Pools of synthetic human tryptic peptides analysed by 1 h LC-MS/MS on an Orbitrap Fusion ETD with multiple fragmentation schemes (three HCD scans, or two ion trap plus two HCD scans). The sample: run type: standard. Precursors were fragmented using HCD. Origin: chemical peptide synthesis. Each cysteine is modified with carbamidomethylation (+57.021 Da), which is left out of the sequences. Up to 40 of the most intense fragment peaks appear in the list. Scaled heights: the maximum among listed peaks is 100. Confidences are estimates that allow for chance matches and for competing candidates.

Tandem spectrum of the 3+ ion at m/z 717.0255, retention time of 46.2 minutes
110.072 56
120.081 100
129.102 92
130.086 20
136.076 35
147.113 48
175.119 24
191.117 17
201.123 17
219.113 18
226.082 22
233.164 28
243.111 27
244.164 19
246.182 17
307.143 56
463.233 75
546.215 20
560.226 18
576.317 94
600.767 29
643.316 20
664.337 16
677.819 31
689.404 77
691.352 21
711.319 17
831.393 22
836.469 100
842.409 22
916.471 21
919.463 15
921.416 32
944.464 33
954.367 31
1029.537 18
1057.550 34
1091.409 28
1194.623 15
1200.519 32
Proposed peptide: NQNEKIDGEDGLFLLGCVK, probability 0.99
Theoretical neutral mass: 2148.0521 Da | Precursor error: +1.2 ppm | Bond coverage: 9 of 18
Peaks accounted for: 836.47 = y7 | 120.08 = immonium F | 576.32 = y5 | 129.10 = y1-H2O | 689.40 = y6 | 463.23 = y4 | 147.11 = y1 | 1200.52 = b11 | 600.77 = b11^2 | 243.11 = b2 | 842.41 = b7 | 226.08 = b2-NH3 | 130.09 = y1-NH3 | 246.18 = y2